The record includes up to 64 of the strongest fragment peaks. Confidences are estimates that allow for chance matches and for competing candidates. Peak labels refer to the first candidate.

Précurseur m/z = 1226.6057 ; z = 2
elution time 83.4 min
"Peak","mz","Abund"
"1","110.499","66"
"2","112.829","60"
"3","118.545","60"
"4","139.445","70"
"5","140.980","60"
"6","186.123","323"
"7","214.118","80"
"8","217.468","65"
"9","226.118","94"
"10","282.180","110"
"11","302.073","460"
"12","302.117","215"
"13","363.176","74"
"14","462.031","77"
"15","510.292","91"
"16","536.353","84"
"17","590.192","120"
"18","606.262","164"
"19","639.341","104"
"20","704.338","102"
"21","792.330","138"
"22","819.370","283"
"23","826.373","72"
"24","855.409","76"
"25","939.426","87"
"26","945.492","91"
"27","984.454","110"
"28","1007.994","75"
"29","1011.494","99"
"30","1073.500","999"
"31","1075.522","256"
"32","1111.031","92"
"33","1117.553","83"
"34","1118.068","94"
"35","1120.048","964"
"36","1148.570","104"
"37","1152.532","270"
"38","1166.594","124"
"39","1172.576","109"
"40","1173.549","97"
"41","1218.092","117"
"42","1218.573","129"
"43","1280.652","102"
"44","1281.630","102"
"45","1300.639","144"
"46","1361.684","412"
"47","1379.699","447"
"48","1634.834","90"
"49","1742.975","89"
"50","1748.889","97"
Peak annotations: 792.33 y7; 1073.50 y10 +PAI; 1172.58 y11 +V; 1300.64 y12 +K; 1748.89 y16; 1120.05 y20(2+); 214.12 b2 +NV; 704.34 b6; 819.37 b7 +D; 1152.53 b10 +GYI; 1280.65 b11 +K; 1379.70 b12 +V; 1117.55 b20(2+); 1111.03 y20-H2O(2+); 1361.68 b12-H2O; 1173.55 b21-NH3(2+); 186.12 a2; 1218.09 precursor-NH3(2+); 226.12 internal PQ; 282.18 internal PAI; 363.18 internal PQH; 510.29 internal PAIID; 606.26 internal PQHQD
Rank 1: NVPQHQDGYIKVPAIIDESEEA
Confidence: highly likely
Mods: none | Theoretical neutral mass: 2451.1918 Da | Bond coverage: 8 of 21 | Taxon: Liquorilactobacillus hordei

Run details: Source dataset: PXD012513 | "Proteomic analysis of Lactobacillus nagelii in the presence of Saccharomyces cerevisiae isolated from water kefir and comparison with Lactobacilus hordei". Recorded for this sample: organism: Liquorilactobacillus hordei; strain: TMW 1.1822; material: whole culture cells; treatment: none (single culture); time: 10 hour; medium: water kefir medium. The proteins were cleaved with trypsin. Acquisition: HCD on Q Exactive HF.